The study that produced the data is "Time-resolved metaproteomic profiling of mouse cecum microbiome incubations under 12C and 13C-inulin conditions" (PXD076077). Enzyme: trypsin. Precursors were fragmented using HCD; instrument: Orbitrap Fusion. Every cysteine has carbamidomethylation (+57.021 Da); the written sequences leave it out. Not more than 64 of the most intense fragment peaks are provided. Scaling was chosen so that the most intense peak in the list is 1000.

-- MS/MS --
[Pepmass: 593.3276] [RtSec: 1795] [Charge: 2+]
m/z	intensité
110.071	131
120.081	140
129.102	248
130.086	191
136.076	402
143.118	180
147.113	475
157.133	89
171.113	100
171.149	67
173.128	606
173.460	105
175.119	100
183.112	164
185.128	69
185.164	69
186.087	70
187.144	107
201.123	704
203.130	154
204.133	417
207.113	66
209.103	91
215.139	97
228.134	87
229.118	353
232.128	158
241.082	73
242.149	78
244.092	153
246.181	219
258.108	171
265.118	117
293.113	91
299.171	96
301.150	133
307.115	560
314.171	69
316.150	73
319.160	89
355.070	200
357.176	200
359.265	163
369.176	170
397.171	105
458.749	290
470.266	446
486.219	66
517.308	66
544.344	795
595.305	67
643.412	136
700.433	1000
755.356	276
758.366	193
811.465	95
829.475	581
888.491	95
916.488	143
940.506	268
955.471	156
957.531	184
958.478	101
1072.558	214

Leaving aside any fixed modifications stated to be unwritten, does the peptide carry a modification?
The answer is no.

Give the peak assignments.
mz,ion
147.113,y1 +K
246.181,y2 +V
359.265,y3 +L
544.344,y5 +GQ
643.412,y6 +V
700.433,y7 +G
829.475,y8 +E
957.531,y9 +Q
1072.558,y10 +D
229.118,b2 +LD
357.176,b3 +Q
486.219,b4 +E
129.102,y1-18
130.086,y1-17
811.465,y8-18
940.506,y9-17
470.266,y9-18^2+
201.123,a2
186.087,GQ internal
242.149,QL internal
244.092,DQ internal
258.108,QE internal
299.171,GQL internal

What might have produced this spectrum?
LDQEGVGQLVK
Assignment confidence: 0.99

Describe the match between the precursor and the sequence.
m/z calculated: 593.3273. Resulting error: +0.5 ppm.

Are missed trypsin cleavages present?
Missed cleavages: none.